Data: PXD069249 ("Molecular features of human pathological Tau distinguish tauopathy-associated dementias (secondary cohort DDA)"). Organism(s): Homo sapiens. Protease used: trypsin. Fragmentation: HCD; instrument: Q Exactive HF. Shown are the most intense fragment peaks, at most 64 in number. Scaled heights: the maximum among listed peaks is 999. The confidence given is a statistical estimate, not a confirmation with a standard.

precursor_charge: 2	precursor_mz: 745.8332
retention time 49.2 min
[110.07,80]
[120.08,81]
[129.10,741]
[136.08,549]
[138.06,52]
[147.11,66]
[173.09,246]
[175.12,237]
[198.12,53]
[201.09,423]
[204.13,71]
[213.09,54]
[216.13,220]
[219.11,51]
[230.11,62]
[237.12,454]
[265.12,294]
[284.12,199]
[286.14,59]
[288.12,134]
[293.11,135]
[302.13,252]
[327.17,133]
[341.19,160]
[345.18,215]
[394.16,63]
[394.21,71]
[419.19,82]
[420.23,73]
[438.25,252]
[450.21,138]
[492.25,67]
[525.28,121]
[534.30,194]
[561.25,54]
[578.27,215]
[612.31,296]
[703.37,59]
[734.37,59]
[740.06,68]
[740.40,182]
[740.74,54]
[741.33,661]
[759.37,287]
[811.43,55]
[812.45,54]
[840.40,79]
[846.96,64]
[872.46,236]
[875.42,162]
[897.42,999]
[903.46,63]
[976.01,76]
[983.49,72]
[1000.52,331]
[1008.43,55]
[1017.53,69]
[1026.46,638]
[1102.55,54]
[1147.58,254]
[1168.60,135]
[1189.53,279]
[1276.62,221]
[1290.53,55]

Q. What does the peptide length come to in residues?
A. The peptide is 13 residues long.

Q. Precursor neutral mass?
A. 1489.652 Da, the result of (m/z minus 1.00728) times 2.

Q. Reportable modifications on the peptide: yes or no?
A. No, nothing to report.

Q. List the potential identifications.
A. AETYEGVYQCTAR (prob. 99%)

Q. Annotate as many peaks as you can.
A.
imm. Y: 136.08
a2: 173.09
y1: 175.12
b2: 201.09
int. TY-28: 237.12
int. TY: 265.12
b3-18: 284.12
int. EGV: 286.14
int. YE: 293.11
b3: 302.13
int. ETY: 394.16
y4: 450.21
y5: 578.27
y6: 741.33
y7: 840.40
y8: 897.42
y9: 1026.46
y10: 1189.53
Likely also present: SKEFQLFSSPHGK (2+), giving y1 147.11, y2 204.13, b2 216.13, y3 341.19, b3 345.18, y4 438.25, y6 612.31, y7 759.37, y8 872.46, y9 1000.52, y10 1147.58, y11 1276.62